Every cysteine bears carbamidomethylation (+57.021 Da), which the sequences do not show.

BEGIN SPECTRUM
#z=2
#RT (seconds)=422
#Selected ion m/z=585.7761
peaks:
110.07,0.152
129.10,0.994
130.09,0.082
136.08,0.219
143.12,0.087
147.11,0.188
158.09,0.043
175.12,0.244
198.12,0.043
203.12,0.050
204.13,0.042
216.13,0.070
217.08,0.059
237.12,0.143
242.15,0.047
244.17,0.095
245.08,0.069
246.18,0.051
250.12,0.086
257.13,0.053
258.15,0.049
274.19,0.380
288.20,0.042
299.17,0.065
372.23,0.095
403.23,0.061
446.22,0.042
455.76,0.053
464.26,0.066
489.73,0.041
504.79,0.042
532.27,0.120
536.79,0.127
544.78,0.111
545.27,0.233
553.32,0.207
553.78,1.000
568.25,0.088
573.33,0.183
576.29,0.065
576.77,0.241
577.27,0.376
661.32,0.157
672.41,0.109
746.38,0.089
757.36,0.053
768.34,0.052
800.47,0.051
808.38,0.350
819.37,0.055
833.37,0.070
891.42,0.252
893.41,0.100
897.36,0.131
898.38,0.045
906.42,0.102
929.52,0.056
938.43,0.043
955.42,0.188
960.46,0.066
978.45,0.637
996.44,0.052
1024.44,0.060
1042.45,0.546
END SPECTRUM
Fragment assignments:
y_1: 175.12
y_2: 274.19
y_3: 403.23
y_4: 532.27
y_5: 661.32
y_6: 808.38
y_7: 955.42
y_8: 1042.45
b_2: 216.13
b_6: 768.34
b_7: 897.36
b_8: 996.44
y_1-NH3: 158.09
y_7-CH4SO: 891.42
y_8-CH4SO: 978.45
y_8-H2O: 1024.44
b_2-H2O: 198.12
b_3-CH4SO: 299.17
b_7-CH4SO: 833.37
precursor-CH4SO^2: 553.78
precursor-H2O^2: 576.77
precursor-NH3^2: 577.27
Hits: {"KSM[+15.9949]FEEEVR": "very high, 99%"}
Intensity explained: 53% | Backbone bonds with an ion: 8 of 8 | Precursor neutral mass: 1169.538 Da | Stretches of unproven order: none

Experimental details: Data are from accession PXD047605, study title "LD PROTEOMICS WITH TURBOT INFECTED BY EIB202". The origin of the sample is Scophthalmus maximus. The sample: material: liver lipid droplets; time: 48 hours post-injection; treatment: PBS injection (control). Protease for the digest: trypsin. Spectra were recorded on Q Exactive HF using HCD fragmentation.